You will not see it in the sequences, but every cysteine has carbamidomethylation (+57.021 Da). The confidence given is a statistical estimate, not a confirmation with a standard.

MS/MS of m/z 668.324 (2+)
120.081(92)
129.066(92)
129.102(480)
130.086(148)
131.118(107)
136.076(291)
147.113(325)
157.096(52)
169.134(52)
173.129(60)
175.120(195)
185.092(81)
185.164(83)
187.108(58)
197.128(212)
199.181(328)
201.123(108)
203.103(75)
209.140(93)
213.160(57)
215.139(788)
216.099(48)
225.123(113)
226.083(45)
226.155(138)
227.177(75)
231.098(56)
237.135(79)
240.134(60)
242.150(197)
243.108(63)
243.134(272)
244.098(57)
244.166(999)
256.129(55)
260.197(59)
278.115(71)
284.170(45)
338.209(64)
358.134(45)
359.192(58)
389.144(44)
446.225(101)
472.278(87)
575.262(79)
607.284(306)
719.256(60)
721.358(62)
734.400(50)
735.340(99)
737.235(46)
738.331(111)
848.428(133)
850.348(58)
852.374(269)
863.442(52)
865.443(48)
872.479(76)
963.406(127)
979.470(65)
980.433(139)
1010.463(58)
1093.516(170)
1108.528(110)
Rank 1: EILQNYESDPK
Match confidence: high, 99%
Also possible: none found
Mods: none
Calculated monoisotopic mass: 1334.6354 Da
Bonds covered: 9 of 10
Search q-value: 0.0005
Species: Gallus gallus
Neutral mass: 1334.633 Da
Order not fixed by the main ion series: E1-I2
Fragment annotation: 129.102 y1-H2O; 130.086 y1-NH3; 136.076 immonium Y; 147.113 y1; 199.181 internal IL-CO; 215.139 a2; 225.123 b2-H2O; 226.155 y2-H2O; 227.177 internal IL; 242.150 internal LQ; 243.108 internal QN; 243.134 b2; 244.166 y2; 278.115 internal NY; 338.209 b3-H2O; 359.192 y3; 446.225 y4; 575.262 y5; 738.331 y6; 852.374 y7; 963.406 y8-NH3; 980.433 y8; 1093.516 y9

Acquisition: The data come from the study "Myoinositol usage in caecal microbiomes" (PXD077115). This one is from Gallus gallus. The sample: material: enrichment culture cell pellet from caecal digesta; treatment: 13C-labelled myo-inositol, 1 mM; dose: 1 mM; time: 8 hour incubation; medium: anaerobic minimal medium, 39 °C. Digestion enzyme: trypsin. The fragmentation method was HCD, and the measurements were made on Q Exactive HF.